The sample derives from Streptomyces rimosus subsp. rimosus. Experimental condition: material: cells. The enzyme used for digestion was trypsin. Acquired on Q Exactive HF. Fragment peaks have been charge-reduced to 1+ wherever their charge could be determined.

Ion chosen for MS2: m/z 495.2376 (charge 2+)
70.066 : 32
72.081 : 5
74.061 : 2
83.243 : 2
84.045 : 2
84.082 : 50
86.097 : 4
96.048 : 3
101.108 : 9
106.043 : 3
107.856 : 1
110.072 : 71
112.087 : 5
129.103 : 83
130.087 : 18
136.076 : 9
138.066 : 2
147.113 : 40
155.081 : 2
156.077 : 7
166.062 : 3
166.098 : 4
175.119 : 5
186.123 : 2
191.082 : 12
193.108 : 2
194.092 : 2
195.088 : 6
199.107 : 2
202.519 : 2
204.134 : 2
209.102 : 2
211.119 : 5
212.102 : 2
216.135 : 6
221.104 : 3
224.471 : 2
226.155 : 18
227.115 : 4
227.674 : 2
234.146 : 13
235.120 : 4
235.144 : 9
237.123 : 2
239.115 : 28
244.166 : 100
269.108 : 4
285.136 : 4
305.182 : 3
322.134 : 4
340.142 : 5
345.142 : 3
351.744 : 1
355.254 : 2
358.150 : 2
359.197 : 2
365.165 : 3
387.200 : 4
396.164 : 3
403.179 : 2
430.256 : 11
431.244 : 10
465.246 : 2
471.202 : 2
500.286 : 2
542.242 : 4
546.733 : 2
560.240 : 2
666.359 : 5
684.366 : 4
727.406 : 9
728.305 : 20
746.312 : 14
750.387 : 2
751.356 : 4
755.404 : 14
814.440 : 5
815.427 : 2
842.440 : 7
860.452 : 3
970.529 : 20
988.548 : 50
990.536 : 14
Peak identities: 147.113: y1 +K, 244.166: y2 +P, 359.197: y3 +D, 239.115: b2 +HT, 746.312: b7, 129.103: y1-H2O, 130.087: y1-NH3, 226.155: y2-H2O, 221.104: b2-H2O, 471.202: b4-H2O, 542.242: b5-H2O, 728.305: b7-H2O, 211.119: a2, 345.142: SAAD internal, 70.066: imm. P, 74.061: imm. T, 84.082: imm. K-NH3, 101.108: imm. K, 110.072: imm. H, 136.076: imm. Y
Likeliest peptide: HTYSAADPK [99%]
Mass error: -0.8 ppm
Explained intensity: 61%
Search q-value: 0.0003
Source protein: Urease accessory protein UreG (ureG, A0ABY3ZDH5)
Protein positions: 15-23
Precursor neutral mass: 988.461 Da
Residues the ladder does not order: H1-T2, Y3-A6